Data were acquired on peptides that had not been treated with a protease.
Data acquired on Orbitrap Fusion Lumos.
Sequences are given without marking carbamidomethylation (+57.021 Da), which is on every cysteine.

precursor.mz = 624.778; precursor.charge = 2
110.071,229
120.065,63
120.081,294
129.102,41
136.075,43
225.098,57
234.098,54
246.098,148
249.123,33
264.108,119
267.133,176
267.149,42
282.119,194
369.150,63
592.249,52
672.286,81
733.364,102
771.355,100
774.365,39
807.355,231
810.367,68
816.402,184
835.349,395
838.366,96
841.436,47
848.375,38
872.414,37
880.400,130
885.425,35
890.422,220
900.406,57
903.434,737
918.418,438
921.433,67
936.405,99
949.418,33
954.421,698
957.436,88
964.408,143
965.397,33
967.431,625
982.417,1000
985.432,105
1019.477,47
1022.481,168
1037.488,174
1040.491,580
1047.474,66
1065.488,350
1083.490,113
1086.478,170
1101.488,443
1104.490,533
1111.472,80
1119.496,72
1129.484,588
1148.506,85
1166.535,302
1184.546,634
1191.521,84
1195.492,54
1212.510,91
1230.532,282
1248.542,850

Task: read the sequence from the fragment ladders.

Precursor m/z = 624.778, charge = 2+, neutral mass = 1247.541 Da.

y fragments, read from the C-terminus, starting with one water and one proton (19.018):
y1 120.065: +101.047 = T
y2 267.133: +147.068 = F
y(n) 733.364: +466.231 = a gap that this step does not resolve
y(n) 880.400: +147.036 = M(+15.99)
y(n) 967.431: +87.031 = S
y(n) 1104.490: +137.059 = H
y(n) 1191.521: +87.031 = S
Taking the last y ion from MH+ leaves 57.03 = G

In the b series, reading runs from the N-terminus and begins at a proton (1.007):
b(n) 282.119: +281.112 = a gap that this step does not resolve
b(n) 369.150: +87.031 = S
b(n) 672.286: +303.136 = a gap consistent with M(+15.99) + R
b(n) 835.349: +163.063 = Y
b(n) 982.417: +147.068 = F
b(n) 1129.484: +147.067 = F
Spacing between the final b ion and MH+ minus water: 101.05 = T

Joining the ladders at b 672.286 and y 733.364: 156.09 = R

Record: peptide GSHSM(ox)RYFFT, matched; mass 1247.539 Da, calculated.

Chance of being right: 0.99
Matched peaks: {"110.071": "imm. H", "120.065": "y1", "120.081": "imm. F", "136.075": "imm. Y", "249.123": "y2-H2O", "264.108": "b3-H2O", "267.133": "y2", "282.119": "b3", "369.150": "b4", "672.286": "b6", "733.364": "y5", "771.355": "b7-CH4SO", "807.355": "a7", "816.402": "y6-CH4SO", "835.349": "b7", "880.400": "y6", "903.434": "y7-CH4SO", "918.418": "b8-CH4SO", "949.418": "y7-H2O", "954.421": "a8", "964.408": "b8-H2O", "965.397": "b8-NH3", "967.431": "y7", "982.417": "b8", "1040.491": "y8-CH4SO", "1065.488": "b9-CH4SO", "1086.478": "y8-H2O", "1101.488": "a9", "1104.490": "y8", "1111.472": "b9-H2O", "1129.484": "b9", "1191.521": "y9", "1248.542": "p"}